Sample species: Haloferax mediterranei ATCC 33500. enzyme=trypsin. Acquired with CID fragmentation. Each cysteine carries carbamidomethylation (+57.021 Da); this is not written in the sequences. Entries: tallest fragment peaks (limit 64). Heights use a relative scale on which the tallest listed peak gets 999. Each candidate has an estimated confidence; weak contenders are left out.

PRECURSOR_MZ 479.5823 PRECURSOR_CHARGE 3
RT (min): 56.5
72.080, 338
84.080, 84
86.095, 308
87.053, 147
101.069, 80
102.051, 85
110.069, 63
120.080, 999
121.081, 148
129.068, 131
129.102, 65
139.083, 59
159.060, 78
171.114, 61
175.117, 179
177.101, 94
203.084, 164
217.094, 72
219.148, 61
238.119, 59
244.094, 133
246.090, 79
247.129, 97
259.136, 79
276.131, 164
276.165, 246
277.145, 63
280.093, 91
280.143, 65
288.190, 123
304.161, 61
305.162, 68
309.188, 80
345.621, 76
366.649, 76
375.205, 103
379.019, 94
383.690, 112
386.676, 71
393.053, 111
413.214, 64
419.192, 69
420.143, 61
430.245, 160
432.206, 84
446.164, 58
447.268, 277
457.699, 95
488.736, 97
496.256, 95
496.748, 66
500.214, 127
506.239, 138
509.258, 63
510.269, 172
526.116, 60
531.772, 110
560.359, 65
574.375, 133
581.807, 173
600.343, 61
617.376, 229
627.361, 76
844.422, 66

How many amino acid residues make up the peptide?
The peptide is 13 residues long.

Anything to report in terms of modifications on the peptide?
Yes, this peptide carries carbamylation on K11.

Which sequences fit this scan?
AGFVAMNEGLK[Carbamyl]TR (0.90)

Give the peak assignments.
{"immonium F": 120.080, "immonium V": 72.080, "immonium L/I": 86.095, "y3": 447.268, "y2": 276.165, "y5": 617.376, "y1": 175.117, "b3": 276.131, "int(AM)": 203.084, "y3-NH3": 430.245, "int(NE)": 244.094, "b2": 129.068, "y9^2+": 531.772, "b4": 375.205, "y8^2+": 496.256, "y5^2+": 309.188, "int(MN)": 246.090, "y2-NH3": 259.136, "y4": 560.359, "y5-NH3": 600.343, "int(VA)": 171.114}

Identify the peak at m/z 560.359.
Identity of m/z 560.359: y4 - the last 4 residues (LKTR), charge 1+.